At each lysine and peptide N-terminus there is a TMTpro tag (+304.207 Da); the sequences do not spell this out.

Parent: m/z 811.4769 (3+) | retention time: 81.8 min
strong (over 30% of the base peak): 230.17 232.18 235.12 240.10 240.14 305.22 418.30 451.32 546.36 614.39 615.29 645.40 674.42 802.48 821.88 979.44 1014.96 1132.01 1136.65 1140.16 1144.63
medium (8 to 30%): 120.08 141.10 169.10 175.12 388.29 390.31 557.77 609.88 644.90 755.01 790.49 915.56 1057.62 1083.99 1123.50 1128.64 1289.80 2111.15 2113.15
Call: LQQQLNDAGNKYK, probability 0.99
Mods: only the fixed ones
Chemical formula: C89[13C]21H181N23[15N]6O31
Calculated mass: 2431.4005 Da
Mass error: +3.4 ppm
Cleavages seen: 8 of 12
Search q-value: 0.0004
Order taken from the database: N6-D7, A8-K11
Annotated peaks: 305.22 -> whole tag | 390.31 -> a1 | 418.30 -> b1 | 451.32 -> y1 | 546.36 -> b2 | 614.39 -> y2 | 644.90 -> y6(2+) | 674.42 -> b3 | 802.48 -> b4 | 915.56 -> b5 | 1144.63 -> b7

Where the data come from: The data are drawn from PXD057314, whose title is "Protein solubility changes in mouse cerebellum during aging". organism=Mus musculus. Experimental condition: run type: fraction series; material: cerebellum; fraction: 20. The proteins had been digested by trypsin. MS/MS on Orbitrap Exploris 480, fragmentation by HCD.